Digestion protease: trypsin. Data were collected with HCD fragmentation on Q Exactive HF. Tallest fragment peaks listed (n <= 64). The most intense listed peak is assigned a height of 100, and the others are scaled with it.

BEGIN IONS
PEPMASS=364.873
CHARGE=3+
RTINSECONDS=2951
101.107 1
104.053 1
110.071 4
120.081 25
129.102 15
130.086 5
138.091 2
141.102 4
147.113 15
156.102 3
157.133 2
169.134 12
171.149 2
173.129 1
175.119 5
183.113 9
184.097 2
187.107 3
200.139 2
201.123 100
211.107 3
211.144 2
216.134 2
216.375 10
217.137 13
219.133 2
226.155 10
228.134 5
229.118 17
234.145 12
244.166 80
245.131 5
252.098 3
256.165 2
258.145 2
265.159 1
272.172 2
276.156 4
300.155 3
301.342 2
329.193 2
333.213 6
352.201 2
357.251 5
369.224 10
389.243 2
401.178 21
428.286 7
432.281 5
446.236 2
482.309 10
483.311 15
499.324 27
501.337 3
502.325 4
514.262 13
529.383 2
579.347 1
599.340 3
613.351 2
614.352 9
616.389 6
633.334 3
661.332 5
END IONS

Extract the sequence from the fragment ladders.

With a charge of 3+, the precursor at m/z 364.873 amounts to 1091.597 Da as a neutral molecule.

y series read C-terminus first; origin at water plus a proton (19.018):
y1 147.113: +128.095 = K
y2 234.145: +87.032 = S
y3 333.213: +99.068 = V
y4 432.281: +99.068 = V
y5 579.347: +147.066 = F
From the end of the y ladder to the whole peptide (MH+): 513.26 = an open gap

b ions in order from the N-terminus, measured from a proton (1.007):
b? 401.178: +400.171 = an open gap
b? 514.262: +113.084 = L/I
b? 661.332: +147.070 = F

The steps fix {400.171}LFVVSK, where a mass stands for residues that they leave open. L is written for L/I.

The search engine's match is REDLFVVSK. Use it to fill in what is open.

RED accounts for the 400.171 gap (calc. 400.171).
Its calculated mass is 1091.598 Da, and the precursor gives 1091.597.

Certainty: 99%
Fragment ions: {"101.107": "imm K", "120.081": "imm F", "129.102": "y1-H2O", "130.086": "y1-NH3", "147.113": "y1", "216.134": "y2-H2O", "234.145": "y2", "333.213": "y3", "401.178": "b3", "432.281": "y4", "514.262": "b4", "579.347": "y5", "633.334": "a5", "661.332": "b5"}
Likely also present: DLAAIPK (2+, m/z 364.22): b2 229.118, y2 244.166, b3 300.155, y3 357.251, y4 428.286, y5 499.324